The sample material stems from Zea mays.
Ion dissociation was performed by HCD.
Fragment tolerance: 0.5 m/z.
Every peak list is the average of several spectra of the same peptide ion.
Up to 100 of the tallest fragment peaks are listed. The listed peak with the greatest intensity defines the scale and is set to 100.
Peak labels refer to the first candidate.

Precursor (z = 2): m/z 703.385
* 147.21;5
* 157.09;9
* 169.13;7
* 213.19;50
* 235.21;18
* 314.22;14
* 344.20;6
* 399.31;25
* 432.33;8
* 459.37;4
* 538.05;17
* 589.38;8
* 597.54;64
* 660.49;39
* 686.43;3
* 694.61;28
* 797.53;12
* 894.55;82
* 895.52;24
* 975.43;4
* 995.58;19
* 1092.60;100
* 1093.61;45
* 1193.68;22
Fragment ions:
y10	1092.60
y8	894.55
y11^2+	597.54
b2	213.19
y10 13C	1093.61
y6	660.49
p-H2O^2+	694.61
y7^2+	399.31
y8 13C	895.52
y11	1193.68
y9	995.58
y10-H2O^2+	538.05
b3	314.22
y7	797.53
y1-H2O	157.09
Possible identities:
  VLTPTPHLSMGPR, near certain
Order taken from the database: V1-L2, L8-R13